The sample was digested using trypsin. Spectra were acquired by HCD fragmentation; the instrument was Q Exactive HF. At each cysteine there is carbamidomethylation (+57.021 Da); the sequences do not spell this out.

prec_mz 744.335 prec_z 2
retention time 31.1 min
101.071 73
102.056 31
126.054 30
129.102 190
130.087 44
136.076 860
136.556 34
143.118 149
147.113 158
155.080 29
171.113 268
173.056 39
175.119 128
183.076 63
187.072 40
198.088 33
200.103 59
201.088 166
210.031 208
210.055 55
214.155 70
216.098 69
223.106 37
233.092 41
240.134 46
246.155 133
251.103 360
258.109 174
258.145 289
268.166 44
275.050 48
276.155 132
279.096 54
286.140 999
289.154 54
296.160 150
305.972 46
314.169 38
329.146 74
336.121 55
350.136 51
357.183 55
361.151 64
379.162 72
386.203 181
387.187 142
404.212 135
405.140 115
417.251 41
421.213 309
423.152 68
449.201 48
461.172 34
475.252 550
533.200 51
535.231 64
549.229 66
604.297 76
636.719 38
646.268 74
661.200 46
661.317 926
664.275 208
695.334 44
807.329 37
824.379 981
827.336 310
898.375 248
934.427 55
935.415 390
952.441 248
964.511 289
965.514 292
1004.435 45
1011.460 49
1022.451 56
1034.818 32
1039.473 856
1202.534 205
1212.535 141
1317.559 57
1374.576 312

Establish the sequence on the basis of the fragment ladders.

For the precursor at m/z 744.335 in charge state 2+, the neutral mass is 1486.655 Da.

From the C-terminus, the y series, with water plus one proton (19.018) as its origin:
y1 147.113: +128.095 = K
y2 276.155: +129.042 = E
y3 404.212: +128.057 = Q
y4 475.252: +71.040 = A
y5 604.297: +129.045 = E
y6 661.317: +57.020 = G
y7 824.379: +163.062 = Y
y8 952.441: +128.062 = Q
y9 1039.473: +87.032 = S
y10 1202.534: +163.061 = Y
y11 1317.559: +115.025 = D
y12 1374.576: +57.017 = G
What remains between the final y ion and the whole peptide (MH+)? 113.09 = L/I

b ladder, read from the N-terminal end, beginning with a proton (1.007):
b2 171.113: +170.106 = maybe A + V, or G + L/I; order not shown
b3 286.140: +115.027 = D
b4 449.201: +163.061 = Y

The peptide matched here is IGDYSQYGEAQEK; its mass is calculated as 1486.658 Da. The ladders do not distinguish L from I.

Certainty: confident
Labelled peaks: imm(Q) = 101.071 | imm(E) = 102.056 | y1-H2O = 129.102 | y1-NH3 = 130.087 | imm(Y) = 136.076 | a2 = 143.118 | y1 = 147.113 | b2 = 171.113 | int. GD = 173.056 | int. EA-H2O = 183.076 | int. GE = 187.072 | int. SQ-H2O = 198.088 | int. AQ = 200.103 | int. EA = 201.088 | int. SQ = 216.098 | int. YS-H2O = 233.092 | int. YS = 251.103 | int. QE = 258.109 | a3 = 258.145 | y2 = 276.155 | int. DY = 279.096 | b3 = 286.140 | int. EAQ = 329.146 | int. GDY = 336.121 | int. YGE = 350.136 | int. YSQ-H2O = 361.151 | int. YSQ = 379.162 | y3-H2O = 386.203 | y3-NH3 = 387.187 | y3 = 404.212 | int. GDYS = 423.152 | b4 = 449.201 | y4 = 475.252 | y5 = 604.297 | y6 = 661.317 | y7 = 824.379 | y8-H2O = 934.427 | y8-NH3 = 935.415 | y8 = 952.441 | y9-NH3 = 1022.451 | y9 = 1039.473 | y10 = 1202.534 | y11 = 1317.559 | y12 = 1374.576